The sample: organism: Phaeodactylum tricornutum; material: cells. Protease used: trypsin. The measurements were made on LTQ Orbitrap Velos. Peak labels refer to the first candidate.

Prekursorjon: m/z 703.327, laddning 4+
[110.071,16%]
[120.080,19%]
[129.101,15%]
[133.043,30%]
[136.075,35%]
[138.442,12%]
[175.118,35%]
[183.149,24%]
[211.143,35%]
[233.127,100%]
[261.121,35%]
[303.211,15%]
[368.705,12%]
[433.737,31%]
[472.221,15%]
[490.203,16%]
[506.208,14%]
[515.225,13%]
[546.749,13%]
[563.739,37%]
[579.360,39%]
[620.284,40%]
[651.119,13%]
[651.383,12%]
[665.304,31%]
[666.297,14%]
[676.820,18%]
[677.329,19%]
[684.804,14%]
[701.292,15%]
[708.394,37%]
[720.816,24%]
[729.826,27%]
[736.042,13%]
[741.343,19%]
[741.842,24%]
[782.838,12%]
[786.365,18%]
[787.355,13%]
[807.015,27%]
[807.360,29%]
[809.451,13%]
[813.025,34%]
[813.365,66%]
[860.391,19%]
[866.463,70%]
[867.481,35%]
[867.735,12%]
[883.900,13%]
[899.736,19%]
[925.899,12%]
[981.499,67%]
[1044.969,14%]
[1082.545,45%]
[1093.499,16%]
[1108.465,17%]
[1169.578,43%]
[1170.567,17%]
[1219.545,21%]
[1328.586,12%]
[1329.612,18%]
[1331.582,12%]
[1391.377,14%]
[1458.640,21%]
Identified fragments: {"H immonium": 110.071, "F immonium": 120.080, "C(cam) immonium": 133.043, "Y immonium": 136.075, "y1": 175.118, "a2": 183.149, "b2": 211.143, "int PY-CO": 233.127, "int PY": 261.121, "y2": 303.211, "y7++": 433.737, "b8-H2O++": 472.221, "b9++": 546.749, "y4": 579.360, "b10++": 620.284, "y11++": 665.304, "b11++": 676.820, "y5": 708.394, "y12-H2O++": 720.816, "y12++": 729.826, "b12++": 741.343, "b12++ isotope": 741.842, "y13++": 786.365, "y6": 809.451, "y20+++": 813.025, "y20+++ isotope": 813.365, "b7": 860.391, "y7": 866.463, "y22+++": 899.736, "y8": 981.499, "y9": 1082.545, "y10": 1169.578, "y11": 1329.612, "y12": 1458.640}
Best candidate: IPYPHDHTMFLEC[Carbamidomethyl]STDGTEYIKR
Confidence in the match: 0.99
Modifications: carbamidomethylation on C13
Chemical formula: C124H184N32O39S2
Calculated mass: 2809.2840 Da
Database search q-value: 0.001
Observed mass: 2809.279 Da
Order not fixed by the main ion series: P4-H7, T8-M9, Y20-I21